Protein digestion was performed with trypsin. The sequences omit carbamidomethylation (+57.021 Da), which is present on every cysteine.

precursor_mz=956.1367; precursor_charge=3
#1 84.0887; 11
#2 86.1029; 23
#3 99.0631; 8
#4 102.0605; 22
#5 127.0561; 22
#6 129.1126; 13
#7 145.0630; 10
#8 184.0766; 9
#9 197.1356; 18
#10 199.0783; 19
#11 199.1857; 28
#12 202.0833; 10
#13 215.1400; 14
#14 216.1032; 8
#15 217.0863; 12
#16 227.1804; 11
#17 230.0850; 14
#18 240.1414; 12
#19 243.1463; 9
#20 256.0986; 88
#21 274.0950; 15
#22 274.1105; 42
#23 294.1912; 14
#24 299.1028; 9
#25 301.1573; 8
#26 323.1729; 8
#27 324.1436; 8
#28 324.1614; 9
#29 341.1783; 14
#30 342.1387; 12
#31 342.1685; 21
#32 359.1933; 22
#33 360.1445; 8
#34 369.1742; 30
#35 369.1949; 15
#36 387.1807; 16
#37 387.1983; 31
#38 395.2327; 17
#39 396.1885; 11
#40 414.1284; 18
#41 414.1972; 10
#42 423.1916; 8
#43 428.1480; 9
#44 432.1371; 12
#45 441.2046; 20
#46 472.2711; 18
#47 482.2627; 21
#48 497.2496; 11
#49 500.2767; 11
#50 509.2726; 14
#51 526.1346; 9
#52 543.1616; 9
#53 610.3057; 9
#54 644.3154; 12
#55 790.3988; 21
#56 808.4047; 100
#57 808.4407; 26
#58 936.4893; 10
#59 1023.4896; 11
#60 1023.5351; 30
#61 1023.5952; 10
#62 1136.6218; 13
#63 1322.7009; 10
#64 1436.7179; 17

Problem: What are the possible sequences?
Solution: GSEILIDDNSEVSANSVISKPTTNTFK, 99%

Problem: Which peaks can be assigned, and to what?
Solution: y2 294.1912, y3 395.2327, y4 509.2726, y5 610.3057, y7 808.4047, y8 936.4893, y9 1023.5351, y10 1136.6218, y12 1322.7009, y13 1436.7179, b2 145.0630, b3 274.1105, b4 387.1807, b5 500.2767, y7-18 790.3988, y7-17^2 396.1885, b3-18 256.0986, b4-18 369.1742, b5-18 482.2627, a4 359.1933, a5 472.2711, int. NS 202.0833, int. SANS 360.1445, int. PTTN 414.1972, int. DDNS 432.1371

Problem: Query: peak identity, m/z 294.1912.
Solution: m/z 294.1912 is y2: the last 2 residues (FK), charge 1+.

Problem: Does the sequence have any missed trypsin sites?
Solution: Missed cleavages: none.

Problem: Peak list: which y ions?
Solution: y2, y3, y4, y5, y7, y8, y9, y10, y12 and y13.

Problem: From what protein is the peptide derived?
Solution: Bifunctional DNA-directed RNA polymerase subunit beta-beta' (rpoBC, Q9ZK23, Helicobacter pylori), residues 2512 to 2538.